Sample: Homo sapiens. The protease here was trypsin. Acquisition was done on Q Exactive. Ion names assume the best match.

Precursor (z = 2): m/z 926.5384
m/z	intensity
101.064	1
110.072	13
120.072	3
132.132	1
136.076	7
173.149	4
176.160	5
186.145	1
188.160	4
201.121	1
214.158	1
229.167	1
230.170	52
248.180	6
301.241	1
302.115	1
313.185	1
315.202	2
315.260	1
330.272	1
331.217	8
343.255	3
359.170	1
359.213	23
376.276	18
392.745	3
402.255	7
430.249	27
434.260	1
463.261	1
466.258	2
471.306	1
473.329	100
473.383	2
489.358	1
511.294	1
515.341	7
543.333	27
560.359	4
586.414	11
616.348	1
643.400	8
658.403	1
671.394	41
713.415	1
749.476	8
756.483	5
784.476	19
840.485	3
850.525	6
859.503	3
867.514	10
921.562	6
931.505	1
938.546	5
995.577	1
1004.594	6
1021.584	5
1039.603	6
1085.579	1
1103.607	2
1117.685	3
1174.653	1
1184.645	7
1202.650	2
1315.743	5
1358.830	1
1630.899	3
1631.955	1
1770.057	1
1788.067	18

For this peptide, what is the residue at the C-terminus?
Lysine, K.

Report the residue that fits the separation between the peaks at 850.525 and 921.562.
The residue mass of alanine (A) is 71.037, which matches the gap of 71.037.

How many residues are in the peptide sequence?
Residues: 12.

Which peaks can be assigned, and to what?
y1 +K[+229.1629] 376.276
y2 +P 473.329
y3 +L 586.414
y4 +Y 749.476
y5 +T 850.525
y6 +A 921.562
b1 +[+229.1629]-E 359.213
b2 +A 430.249
b3 +L 543.333
b4 +Q 671.394
b5 +L 784.476
b6 +M[+15.9949] 931.505
b8 +AT 1103.607
y7-CH4SO 1004.594
y8-CH4SO 1117.685
y10-CH4SO 1358.830
b6-CH4SO 867.514
b7-CH4SO 938.546
b8-CH4SO 1039.603
b8-H2O 1085.579
b10-CH4SO 1315.743
a1 331.217
a2 402.255
a3 515.341
a4 643.400
a5 756.483
int ALQ 313.185
Imm-Y 136.076
whole tag 230.170

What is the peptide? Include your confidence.
1. [+229.1629]-EALQLM[+15.9949]ATYLPK[+229.1629] | 0.99

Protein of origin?
26S proteasome non-ATPase regulatory subunit 1 (PSMD1, Q99460), residues 418 to 429.